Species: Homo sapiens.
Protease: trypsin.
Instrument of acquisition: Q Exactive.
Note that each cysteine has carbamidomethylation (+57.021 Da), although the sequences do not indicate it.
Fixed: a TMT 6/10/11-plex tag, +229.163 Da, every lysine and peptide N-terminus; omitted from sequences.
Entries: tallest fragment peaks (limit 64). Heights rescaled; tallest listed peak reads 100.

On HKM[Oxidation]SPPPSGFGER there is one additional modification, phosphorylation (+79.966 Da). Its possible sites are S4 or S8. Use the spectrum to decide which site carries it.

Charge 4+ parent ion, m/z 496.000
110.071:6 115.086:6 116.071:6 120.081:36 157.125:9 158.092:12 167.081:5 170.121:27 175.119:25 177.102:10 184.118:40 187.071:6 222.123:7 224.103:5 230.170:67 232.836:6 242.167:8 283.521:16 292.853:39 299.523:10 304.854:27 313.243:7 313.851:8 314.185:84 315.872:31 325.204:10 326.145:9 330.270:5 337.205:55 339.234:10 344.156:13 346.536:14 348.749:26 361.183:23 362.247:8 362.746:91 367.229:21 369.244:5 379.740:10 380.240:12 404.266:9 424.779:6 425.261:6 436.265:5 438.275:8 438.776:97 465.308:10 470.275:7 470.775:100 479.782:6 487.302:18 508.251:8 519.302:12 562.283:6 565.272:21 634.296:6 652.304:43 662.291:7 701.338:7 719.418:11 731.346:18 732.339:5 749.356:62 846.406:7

Take y6 at 652.304, y7 at 749.356 and y8 at 846.406: this evidence fits S4 and not S8. The modified site is S4, giving HKM[Oxidation]S[Phospho]PPPSGFGER.

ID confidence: 99%
Annotated peaks: imm(H) 110.071, imm(F) 120.081, y1-NH3 158.092, y1 175.119, b1++ 184.118, int(GE) 187.071, cleaved tag 230.170, b2+++ 242.167, a1 339.234, y3-NH3 344.156, y3 361.183, b2++ 362.746, b1 367.229, b3++ 436.265, b4-H3PO4++ 470.775, y4 508.251, b5-H3PO4++ 519.302, y5 565.272, y6-H2O 634.296, y6 652.304, y7-H2O 731.346, y7 749.356, y8 846.406